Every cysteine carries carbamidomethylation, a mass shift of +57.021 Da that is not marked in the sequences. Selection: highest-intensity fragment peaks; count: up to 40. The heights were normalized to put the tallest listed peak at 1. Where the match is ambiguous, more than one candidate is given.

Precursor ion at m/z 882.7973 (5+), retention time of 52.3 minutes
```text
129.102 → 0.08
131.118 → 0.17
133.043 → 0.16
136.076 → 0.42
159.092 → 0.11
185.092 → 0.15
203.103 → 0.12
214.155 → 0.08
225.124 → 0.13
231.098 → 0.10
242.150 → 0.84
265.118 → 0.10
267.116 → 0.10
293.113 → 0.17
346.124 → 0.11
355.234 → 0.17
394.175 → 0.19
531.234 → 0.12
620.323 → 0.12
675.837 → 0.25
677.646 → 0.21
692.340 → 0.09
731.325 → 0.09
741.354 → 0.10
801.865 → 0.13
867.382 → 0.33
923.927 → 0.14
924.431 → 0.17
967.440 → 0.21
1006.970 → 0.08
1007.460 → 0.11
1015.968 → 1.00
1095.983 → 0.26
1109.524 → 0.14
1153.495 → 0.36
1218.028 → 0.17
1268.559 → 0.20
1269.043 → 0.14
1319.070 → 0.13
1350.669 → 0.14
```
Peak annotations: [(394.175, "y3"), (531.234, "y4"), (801.865, "y12(2+)"), (867.382, "y13(2+)"), (923.927, "y14(2+)"), (967.440, "y15(2+)"), (1015.968, "y16(2+)"), (677.646, "y16(3+)"), (1095.983, "y17(2+)"), (1153.495, "y18(2+)"), (1218.028, "y19(2+)"), (1319.070, "y21(2+)"), (242.150, "b2"), (355.234, "b3"), (1350.669, "b12"), (675.837, "b12(2+)"), (741.354, "b13(2+)"), (129.102, "y1-18"), (1006.970, "y16-18(2+)"), (1007.460, "y16-17(2+)"), (225.124, "b2-17"), (214.155, "a2"), (185.092, "int PS"), (203.103, "int TT"), (231.098, "int ET"), (265.118, "int YE-28"), (293.113, "int YE"), (346.124, "int TED"), (133.043, "imm C(cam)"), (136.076, "imm Y"), (924.431, "y14(2+) iso1")]
Plausible peptides:
1. IQIFEKGDFSGQMYETTEDCPSIMEQ[Deamidated]FHMREIHSCK - 75%
2. anything else - 25%
Measured neutral mass: 4408.950 Da

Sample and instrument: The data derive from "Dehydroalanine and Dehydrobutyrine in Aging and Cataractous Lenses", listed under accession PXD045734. Sampled organism(s): Homo sapiens. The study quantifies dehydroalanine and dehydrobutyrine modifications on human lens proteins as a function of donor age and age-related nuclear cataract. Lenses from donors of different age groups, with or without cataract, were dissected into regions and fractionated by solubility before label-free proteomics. Experimental condition: material: lens fiber cells; extract: urea-insoluble fraction; lens region: outer nucleus. Peptides were generated by digestion with trypsin. Fragmentation by HCD; spectra measured on Q Exactive.